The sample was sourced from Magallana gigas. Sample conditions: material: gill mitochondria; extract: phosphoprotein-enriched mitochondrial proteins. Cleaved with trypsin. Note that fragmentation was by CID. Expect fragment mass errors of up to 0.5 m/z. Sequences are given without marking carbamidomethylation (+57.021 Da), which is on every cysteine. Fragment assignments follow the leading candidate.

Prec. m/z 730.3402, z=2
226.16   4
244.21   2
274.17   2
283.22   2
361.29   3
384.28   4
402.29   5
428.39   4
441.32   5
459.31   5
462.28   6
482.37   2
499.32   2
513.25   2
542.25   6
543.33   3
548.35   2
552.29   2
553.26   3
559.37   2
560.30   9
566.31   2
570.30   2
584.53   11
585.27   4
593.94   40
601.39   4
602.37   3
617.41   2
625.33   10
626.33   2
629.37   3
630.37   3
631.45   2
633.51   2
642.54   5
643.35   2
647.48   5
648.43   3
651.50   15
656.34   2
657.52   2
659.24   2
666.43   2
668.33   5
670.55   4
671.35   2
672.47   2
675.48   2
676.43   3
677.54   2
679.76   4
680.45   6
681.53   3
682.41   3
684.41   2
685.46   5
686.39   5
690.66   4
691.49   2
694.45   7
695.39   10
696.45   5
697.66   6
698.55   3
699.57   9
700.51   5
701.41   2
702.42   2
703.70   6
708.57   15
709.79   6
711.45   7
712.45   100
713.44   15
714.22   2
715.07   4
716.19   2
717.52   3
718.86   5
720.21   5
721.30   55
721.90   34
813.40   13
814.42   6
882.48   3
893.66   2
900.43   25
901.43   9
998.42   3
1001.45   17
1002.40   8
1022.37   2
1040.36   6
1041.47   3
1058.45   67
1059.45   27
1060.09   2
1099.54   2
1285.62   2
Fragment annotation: 274.17 (b3), 361.29 (y3), 384.28 (b4-H2O), 402.29 (b4), 441.32 (b5-H2O), 459.31 (b5), 462.28 (y4), 542.25 (b6-H2O), 560.30 (b6), 593.94 (y11++), 625.33 (y5), 626.33 (y5 iso1), 629.37 (b7-H2O), 651.50 (y12++), 721.30 (prec-H2O++), 813.40 (y7), 814.42 (y7 iso1), 882.48 (y8-H2O), 900.43 (y8), 901.43 (y8 iso1), 998.42 (b10), 1001.45 (y9), 1002.40 (y9 iso1), 1058.45 (y10), 1059.45 (y10 iso1), 1099.54 (b11), 1285.62 (b13)
Suggested sequence: TGDKGTSSTYTGER - probable
Modified residues: none | Formula: C58H94N18O26 | Bonds covered: 10 of 13 | From protein: Corrinoid adenosyltransferase MMAB (A0A8W8K0X1) | Residues: 402-415 | Organism: Magallana gigas | Precursor neutral mass: 1458.666 Da | Residues whose order the peaks leave open: T1-G2, S8-T9, G12-E13